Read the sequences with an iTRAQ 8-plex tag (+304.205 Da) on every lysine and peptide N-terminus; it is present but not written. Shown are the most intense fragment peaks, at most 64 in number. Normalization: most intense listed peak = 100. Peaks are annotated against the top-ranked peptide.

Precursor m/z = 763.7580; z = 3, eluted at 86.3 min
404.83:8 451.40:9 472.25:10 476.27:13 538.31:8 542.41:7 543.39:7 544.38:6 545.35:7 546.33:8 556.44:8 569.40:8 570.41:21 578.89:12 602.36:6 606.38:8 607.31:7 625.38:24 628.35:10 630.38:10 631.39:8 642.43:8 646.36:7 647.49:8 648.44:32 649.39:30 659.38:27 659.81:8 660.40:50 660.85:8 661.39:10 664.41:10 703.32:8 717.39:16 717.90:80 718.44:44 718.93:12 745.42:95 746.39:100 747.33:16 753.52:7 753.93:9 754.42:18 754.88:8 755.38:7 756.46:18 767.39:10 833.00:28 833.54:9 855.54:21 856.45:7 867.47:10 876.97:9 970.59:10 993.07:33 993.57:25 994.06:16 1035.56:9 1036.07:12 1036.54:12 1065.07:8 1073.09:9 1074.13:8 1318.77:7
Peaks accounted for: {"404.83": "b2++", "451.40": "y1", "538.31": "y2", "543.39": "b5++", "578.89": "b6++", "625.38": "y3", "659.81": "y10++", "717.90": "b8++", "756.46": "y4", "767.39": "b9++", "833.00": "b10++", "855.54": "y5", "856.45": "y5 isotope", "867.47": "b11-H2O++", "970.59": "y6", "1318.77": "y10"}
Candidate: KAYGGAYDVMSSK
Estimated confidence: very strong, 99%
Other candidates: n/a
Modified residues: only the fixed ones
Elemental formula: C81[13C]21H165N24[15N]3O29S
Precursor mass error: -3.5 ppm
Cleavages seen: 10 of 12

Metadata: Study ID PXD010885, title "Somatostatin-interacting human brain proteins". This sample is of Homo sapiens origin. Affinity capture interactome study identifying human brain proteins that bind somatostatin. Biotinylated SST28, SST14 and a truncated control peptide (SST14Δ7–10) were used as baits on streptavidin beads with frontal lobe extracts from three non-dementia brains; eluates were iTRAQ 8-plex labelled and pooled for relative quantitation. Sample details: material: brain frontal lobe extract; clinical group: non-dementia postmortem; extract: streptavidin affinity capture eluate with biotinylated somatostatin peptide baits; mixed baits: SST28, SST14, SST14Δ7–10 control. Protease: trypsin. These are CID spectra acquired on Orbitrap Fusion ETD. Fragment m/z values are accurate only to about 0.5.